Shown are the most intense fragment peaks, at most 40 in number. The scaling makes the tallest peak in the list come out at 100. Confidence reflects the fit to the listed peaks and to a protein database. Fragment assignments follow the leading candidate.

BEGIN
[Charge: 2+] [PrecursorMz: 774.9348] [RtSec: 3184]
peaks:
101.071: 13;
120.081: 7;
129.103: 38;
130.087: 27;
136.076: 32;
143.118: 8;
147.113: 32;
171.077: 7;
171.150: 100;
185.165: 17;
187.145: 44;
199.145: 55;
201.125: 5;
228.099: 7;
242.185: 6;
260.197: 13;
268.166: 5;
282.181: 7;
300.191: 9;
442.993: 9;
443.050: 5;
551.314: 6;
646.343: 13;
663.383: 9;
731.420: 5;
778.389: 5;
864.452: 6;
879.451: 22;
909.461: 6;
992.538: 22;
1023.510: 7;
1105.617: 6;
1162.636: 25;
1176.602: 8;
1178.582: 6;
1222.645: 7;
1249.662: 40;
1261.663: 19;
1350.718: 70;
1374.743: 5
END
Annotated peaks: 147.113 y(1) | 260.197 y(2) | 879.451 y(8) | 992.538 y(9) | 1105.617 y(10) | 1162.636 y(11) | 1249.662 y(12) | 1350.718 y(13) | 199.145 b(2) | 300.191 b(3) | 1176.602 b(12) | 129.103 y(1)-H2O | 130.087 y(1)-NH3 | 242.185 y(2)-H2O | 282.181 b(3)-H2O | 171.150 a(2) | 201.125 internal-VT | 268.166 internal-PGL
Putative peptide: VVTSGIITDNPGLLK, carrying a sodium ion in place of a proton (+21.982 Da) at an undetermined site (high, 90%)

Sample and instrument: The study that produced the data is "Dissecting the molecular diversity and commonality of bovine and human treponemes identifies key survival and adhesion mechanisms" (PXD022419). Sample conditions: material: cell pellet. The proteins underwent trypsin digestion. MS/MS acquired on Q Exactive.